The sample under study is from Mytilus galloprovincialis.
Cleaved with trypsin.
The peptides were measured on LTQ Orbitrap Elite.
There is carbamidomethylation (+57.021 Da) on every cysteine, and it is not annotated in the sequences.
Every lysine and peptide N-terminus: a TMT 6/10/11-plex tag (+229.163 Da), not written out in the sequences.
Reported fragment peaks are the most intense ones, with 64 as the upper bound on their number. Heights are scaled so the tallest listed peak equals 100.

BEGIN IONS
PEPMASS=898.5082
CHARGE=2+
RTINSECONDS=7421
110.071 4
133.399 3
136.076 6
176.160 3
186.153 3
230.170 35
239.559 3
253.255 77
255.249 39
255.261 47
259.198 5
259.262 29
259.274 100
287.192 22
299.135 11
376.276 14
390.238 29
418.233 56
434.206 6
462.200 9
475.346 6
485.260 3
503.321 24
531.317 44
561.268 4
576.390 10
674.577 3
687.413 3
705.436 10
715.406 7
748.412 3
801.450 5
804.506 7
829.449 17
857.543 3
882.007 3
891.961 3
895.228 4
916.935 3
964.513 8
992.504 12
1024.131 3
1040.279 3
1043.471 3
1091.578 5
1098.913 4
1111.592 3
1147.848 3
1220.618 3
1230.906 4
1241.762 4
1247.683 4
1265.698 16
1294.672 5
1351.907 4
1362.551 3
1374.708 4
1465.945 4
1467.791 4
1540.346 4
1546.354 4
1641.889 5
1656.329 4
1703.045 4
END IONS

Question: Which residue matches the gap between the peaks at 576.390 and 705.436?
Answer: Subtraction gives 129.046, which matches the residue mass of glutamate (E) (129.043).

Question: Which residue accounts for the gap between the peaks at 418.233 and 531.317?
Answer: The observed gap, 113.084, agrees with the residue mass of leucine or isoleucine (L/I), 113.084.

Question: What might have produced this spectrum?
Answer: GMLPSNYVETVK
ID confidence: 99%

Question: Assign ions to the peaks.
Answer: 136.076 is imm. Y, 230.170 is whole tag, 259.198 is a1, 287.192 is b1, 299.135 is int. PSN, 376.276 is y1, 390.238 is a2, 418.233 is b2, 462.200 is int. PSNY, 475.346 is y2, 503.321 is a3, 531.317 is b3, 561.268 is int. PSNYV, 576.390 is y3, 705.436 is y4, 715.406 is b5, 801.450 is a6, 804.506 is y5, 829.449 is b6, 964.513 is a7, 992.504 is b7, 1091.578 is b8, 1220.618 is b9, 1247.683 is y9-H2O, 1265.698 is y9